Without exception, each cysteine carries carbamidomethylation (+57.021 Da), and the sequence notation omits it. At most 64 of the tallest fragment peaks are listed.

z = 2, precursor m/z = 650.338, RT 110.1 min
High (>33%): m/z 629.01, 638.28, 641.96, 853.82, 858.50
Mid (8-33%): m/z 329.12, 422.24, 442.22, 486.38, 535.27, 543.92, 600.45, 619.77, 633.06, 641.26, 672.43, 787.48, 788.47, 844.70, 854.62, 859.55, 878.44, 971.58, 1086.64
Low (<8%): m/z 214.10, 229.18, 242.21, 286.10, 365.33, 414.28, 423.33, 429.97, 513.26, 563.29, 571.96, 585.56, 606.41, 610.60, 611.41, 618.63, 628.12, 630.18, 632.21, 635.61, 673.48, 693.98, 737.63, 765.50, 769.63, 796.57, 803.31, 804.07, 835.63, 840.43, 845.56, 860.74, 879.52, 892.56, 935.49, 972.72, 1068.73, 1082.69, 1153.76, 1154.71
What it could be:
* [Carbamyl]-GLDIADHIGFAK - 0.80
Fragment matches: b(2) = 214.10 | b(3) = 329.12 | y(3) = 365.33 | a(4) = 414.28 | y(4) = 422.24 | y(4) isotope = 423.33 | y(8)++ = 429.97 | b(4) = 442.22 | y(9)++ = 486.38 | b(5) = 513.26 | y(5) = 535.27 | y(10)++ = 543.92 | y(11)++ = 600.45 | precursor-H2O++ = 641.26 | y(6) = 672.43 | y(6) isotope = 673.48 | b(7) = 765.50 | y(7) = 787.48 | y(7) isotope = 788.47 | y(8)-H2O = 840.43 | y(8) = 858.50 | y(8) isotope = 859.55 | b(8) = 878.44 | b(8) isotope = 879.52 | b(9) = 935.49 | y(9) = 971.58 | y(9) isotope = 972.72 | b(10) = 1082.69 | y(10) = 1086.64

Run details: Taxon: Bacillus subtilis subsp. subtilis str. 168. Recorded for this sample: strain: 168 trp+; material: cells; extract: Lys-C digest; method: LTQ Orbitrap Elite, CID. Fragmentation by CID. Low-resolution MS/MS; allow 0.5 m/z on fragment masses.